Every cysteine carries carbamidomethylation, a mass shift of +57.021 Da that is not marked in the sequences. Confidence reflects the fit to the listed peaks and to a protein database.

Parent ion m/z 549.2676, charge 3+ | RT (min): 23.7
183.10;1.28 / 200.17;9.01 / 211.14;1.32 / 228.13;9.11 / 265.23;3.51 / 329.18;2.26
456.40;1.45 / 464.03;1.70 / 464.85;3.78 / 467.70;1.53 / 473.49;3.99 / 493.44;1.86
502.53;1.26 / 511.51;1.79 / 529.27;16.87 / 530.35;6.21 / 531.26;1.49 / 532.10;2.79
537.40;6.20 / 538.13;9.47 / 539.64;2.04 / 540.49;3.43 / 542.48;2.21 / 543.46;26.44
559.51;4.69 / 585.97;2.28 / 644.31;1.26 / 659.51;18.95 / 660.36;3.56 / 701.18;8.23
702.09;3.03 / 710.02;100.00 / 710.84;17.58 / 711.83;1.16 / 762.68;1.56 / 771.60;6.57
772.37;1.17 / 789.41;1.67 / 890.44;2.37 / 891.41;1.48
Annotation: 529.27 [y4], 265.23 [y4(2+)], 701.18 [y6 +GD], 585.97 [y10(2+)], 659.51 [y11(2+) +F], 710.02 [y12(2+) +T], 228.13 [b2 +NL], 329.18 [b3 +T], 473.49 [b8(2+)], 559.51 [b10(2+) +GD], 200.17 [a2], 543.46 [parent-H2O(3+)], 530.35 [y4 13C], 702.09 [y6 13C]
Suggested sequence: NLTFRANQGDPCPR, 90%
PTMs: only the fixed ones
Molecular formula: C68H108N24O22S
Theoretical neutral mass: 1644.7791 Da
Mass error: +1.2 ppm
Bond coverage: 5 of 13
Neutral mass: 1644.781 Da
Residues the ladder does not order: N1-L2, R5-Q8, G9-D10, P11-R14

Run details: Acquired on Orbitrap Fusion ETD with CID. MS2 resolution: low (0.5 m/z tolerance). The sample consists of synthetic peptides.